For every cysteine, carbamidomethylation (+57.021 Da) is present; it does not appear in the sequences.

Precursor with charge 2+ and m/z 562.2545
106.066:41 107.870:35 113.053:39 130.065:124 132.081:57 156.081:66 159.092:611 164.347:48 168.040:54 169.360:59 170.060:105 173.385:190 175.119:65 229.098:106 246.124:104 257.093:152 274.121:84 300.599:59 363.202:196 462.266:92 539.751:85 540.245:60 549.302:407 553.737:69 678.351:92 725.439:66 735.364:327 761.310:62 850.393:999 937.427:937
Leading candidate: WSN(deam)GESVTSR (0.99)
Molecular formula: C46H70N14O19
Mass error: +0.2 ppm
Bond coverage: 8 of 9
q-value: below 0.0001
Protein match: Periplasmic oligopeptide-binding protein (oppA, A0A0D8FXN5)
Residues: 136-145
Species: Ferrimicrobium acidiphilum
Measured neutral mass: 1122.494 Da
Order not fixed by the main ion series: T8-S9
Peaks accounted for: 175.119 -> y1, 363.202 -> y3, 462.266 -> y4, 549.302 -> y5, 678.351 -> y6, 735.364 -> y7, 850.393 -> y8, 937.427 -> y9, 274.121 -> b2, 761.310 -> b7, 246.124 -> a2, 553.737 -> prec-NH3²⁺, 159.092 -> W immonium

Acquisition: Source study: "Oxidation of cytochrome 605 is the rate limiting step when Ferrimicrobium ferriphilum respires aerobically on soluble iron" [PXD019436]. Sample origin: Ferrimicrobium acidiphilum DSM 19497. The protein sample was treated with trypsin for digestion. The peptide ions were fragmented by HCD; the mass spectrometer was Orbitrap Fusion.